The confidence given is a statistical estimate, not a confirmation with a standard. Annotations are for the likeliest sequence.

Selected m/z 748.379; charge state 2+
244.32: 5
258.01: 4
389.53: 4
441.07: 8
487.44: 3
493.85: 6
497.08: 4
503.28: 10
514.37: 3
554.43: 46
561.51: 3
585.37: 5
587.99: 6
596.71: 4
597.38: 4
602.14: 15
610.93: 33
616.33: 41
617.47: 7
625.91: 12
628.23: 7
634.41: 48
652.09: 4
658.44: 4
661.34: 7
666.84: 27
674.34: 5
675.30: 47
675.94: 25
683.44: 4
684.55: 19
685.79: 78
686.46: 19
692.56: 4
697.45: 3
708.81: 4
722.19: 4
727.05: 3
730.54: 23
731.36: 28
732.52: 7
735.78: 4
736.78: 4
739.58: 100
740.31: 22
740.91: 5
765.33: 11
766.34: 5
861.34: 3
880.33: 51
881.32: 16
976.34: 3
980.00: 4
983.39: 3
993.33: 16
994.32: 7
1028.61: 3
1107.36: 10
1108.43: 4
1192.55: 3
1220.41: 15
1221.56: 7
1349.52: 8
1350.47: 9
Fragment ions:
- 503.28: y4
- 616.33: y5
- 731.36: y6
- 634.41: y10++
- 628.23: b5
- 765.33: b6
- 880.33: b7
- 993.33: b8
- 1107.36: b9
- 554.43: b9++
- 1220.41: b10
- 610.93: b10++
- 1349.52: b11
- 675.30: b11++
- 258.01: y2-H2O
- 976.34: b8-NH3
- 1192.55: a10
- 739.58: parent-H2O++
- 740.31: parent-NH3++
- 617.47: y5 M+1
- 732.52: y6 M+1
- 766.34: b6 M+1
- 881.32: b7 M+1
- 994.32: b8 M+1
- 1108.43: b9 M+1
- 1221.56: b10 M+1
- 1350.47: b11 M+1
What it could be: {"IDRENHDLNLEK": "99%"}
Formula: C62H102N20O23
Calculated mass: 1494.7427 Da
Intensity explained: 62%
Bonds covered: 8 of 11
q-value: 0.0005
Protein: AAA+ ATPase domain-containing protein (BEMITA_LOCUS1463, A0A9P0A154)
Location: 201-212
Organism: Bemisia tabaci
Precursor neutral mass: 1494.743 Da
Residues whose order the peaks leave open: I1-D2, R3-N5

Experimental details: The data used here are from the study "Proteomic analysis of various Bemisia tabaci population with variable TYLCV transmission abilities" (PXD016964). The sample originates from Bemisia tabaci. Experimental condition: material: whole adult insects; medium: cotton seedlings. Proteins were subjected to digestion with trypsin. Measurements were performed with LTQ Orbitrap Velos as the instrument. MS2 resolution: low (0.5 m/z tolerance).